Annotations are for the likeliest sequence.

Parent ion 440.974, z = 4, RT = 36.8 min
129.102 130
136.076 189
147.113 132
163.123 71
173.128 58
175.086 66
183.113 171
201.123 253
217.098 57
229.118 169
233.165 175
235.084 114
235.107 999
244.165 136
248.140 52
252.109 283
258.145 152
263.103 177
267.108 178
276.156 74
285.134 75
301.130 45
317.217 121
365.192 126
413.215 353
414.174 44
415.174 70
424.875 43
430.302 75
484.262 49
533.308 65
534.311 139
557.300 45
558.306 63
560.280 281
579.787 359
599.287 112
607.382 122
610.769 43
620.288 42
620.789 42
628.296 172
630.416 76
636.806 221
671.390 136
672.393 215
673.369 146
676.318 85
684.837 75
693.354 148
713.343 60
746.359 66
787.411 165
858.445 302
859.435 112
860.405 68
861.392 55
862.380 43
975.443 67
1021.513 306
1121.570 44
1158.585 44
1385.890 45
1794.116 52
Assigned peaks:
ion	m/z
y(1) +K	147.11
y(2) +E	276.16
y(3) +H	413.22
y(4) +F	560.28
y(5) +L	673.37
y(6) +N	787.41
y(7) +A	858.45
y(8) +Y	1021.51
y(9) +H	1158.59
y(9)²⁺	579.79
y(10)²⁺ +N	636.81
y(10)³⁺	424.88
y(11)²⁺ +I	693.35
b(2) +LD	229.12
y(1)-H2O	129.10
y(2)-H2O	258.15
y(10)-NH3²⁺	628.30
y(11)-NH3²⁺	684.84
a(2)	201.12
int YA	235.11
int NH	252.11
int DF	263.10
int HE	267.11
int FH	285.13
int HY	301.13
int INH	365.19
int NHY	415.17
immonium Y	136.08
Proposed peptide: LDFINHYANLFHEK [99%]
Elemental formula: C83H117N21O22 | Calculated monoisotopic mass: 1759.8682 Da | Measured neutral mass: 1759.867 Da | Stretches of unproven order: L1-D2

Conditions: Sample from Homo sapiens. Recorded for this sample: run type: fraction series; strain: Hep3B; material: cells; health: hepatocellular carcinoma; method: Q Exactive, data-dependent LC-MS/MS; fraction: fraction 17. Fragmentation was done with HCD.